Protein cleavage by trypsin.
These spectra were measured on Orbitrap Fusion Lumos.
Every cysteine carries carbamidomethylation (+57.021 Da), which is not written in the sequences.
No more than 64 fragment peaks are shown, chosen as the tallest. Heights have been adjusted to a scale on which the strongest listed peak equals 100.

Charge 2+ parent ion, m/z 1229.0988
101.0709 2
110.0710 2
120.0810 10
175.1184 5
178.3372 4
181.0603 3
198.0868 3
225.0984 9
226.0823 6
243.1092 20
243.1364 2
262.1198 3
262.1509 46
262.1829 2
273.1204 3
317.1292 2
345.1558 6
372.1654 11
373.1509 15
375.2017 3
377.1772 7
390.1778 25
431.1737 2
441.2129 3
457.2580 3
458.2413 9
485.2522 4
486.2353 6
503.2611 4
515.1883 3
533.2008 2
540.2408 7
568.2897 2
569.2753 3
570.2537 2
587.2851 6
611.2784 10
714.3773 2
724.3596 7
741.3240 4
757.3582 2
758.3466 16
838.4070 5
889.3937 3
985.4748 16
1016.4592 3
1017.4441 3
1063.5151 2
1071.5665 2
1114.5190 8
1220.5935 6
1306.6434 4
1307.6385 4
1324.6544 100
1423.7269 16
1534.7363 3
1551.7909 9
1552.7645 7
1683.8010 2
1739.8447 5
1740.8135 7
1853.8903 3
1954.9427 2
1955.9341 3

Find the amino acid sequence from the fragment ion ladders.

A precursor at m/z 1229.0988 with charge 2+ means a neutral mass of 2456.183 Da.

y series, C-terminal residue first, counted from water plus a proton (19.018):
y1 175.1184: +156.1006 = R
y2 262.1509: +87.0325 = S
y3 377.1772: +115.0263 = D
y4 540.2408: +163.0636 = Y
y5 611.2784: +71.0376 = A
y6 724.3596: +113.0812 = L/I
y7 838.4070: +114.0474 = N
y8 985.4748: +147.0678 = F
y9 1114.5190: +129.0442 = E
y11 1324.6544: +210.1354 = tentatively L/I + P, order unknown
y12 1423.7269: +99.0725 = V
y13 1551.7909: +128.0640 = Q
y15 1739.8447: +188.0538 = tentatively G + M, order unknown
y16 1853.8903: +114.0456 = N
y17 1954.9427: +101.0524 = T
The last y ion falls 502.25 short of MH+, which corresponds to a gap (residues unknown)

b series (read from the N-terminus; start 1.007, a proton):
b2 243.1092: +242.1019 = tentatively N + Q, order unknown
b3 390.1778: +147.0686 = F
b4 503.2611: +113.0833 = L/I

So far the sequence reads <242.1019>FLTN<188.0538>QV<210.1354>EFNLAYDSR, with masses in place of the unread parts. Read L as L or I.

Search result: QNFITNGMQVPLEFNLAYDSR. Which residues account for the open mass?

242.1019 Da is QN, whose residues add up to 242.102.
188.0538 Da is GM, whose residues add up to 188.062.
210.1354 Da is PL, whose residues add up to 210.137.
Total: 2456.179 Da calculated, 2456.183 Da from the precursor.

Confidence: firm, 99%
Peak annotations:
101.07 a_1
120.08 imm(F)
175.12 y_1
225.10 b_2-H2O
226.08 b_2-NH3
243.11 b_2
243.14 internal-LE
262.12 internal-NF
262.15 y_2
273.12 internal-TNG
317.13 internal-GMQ
372.17 b_3-H2O
373.15 b_3-NH3
375.20 internal-NFI
377.18 y_3
390.18 b_3
431.17 internal-NGMQ
485.25 b_4-H2O
486.24 b_4-NH3
503.26 b_4
540.24 y_4
587.29 b_5-NH3
611.28 y_5
724.36 y_6
757.36 b_7-H2O
758.35 b_7-NH3
838.41 y_7
889.39 b_8-NH3
985.47 y_8
1016.46 b_9-H2O
1017.44 b_9-NH3
1114.52 y_9
1220.59 precursor-NH3^2
1306.64 y_11-H2O
1307.64 y_11-NH3
1324.65 y_11
1423.73 y_12
1551.79 y_13
1739.84 y_15
1853.89 y_16
1954.94 y_17
1955.93 y_17 13C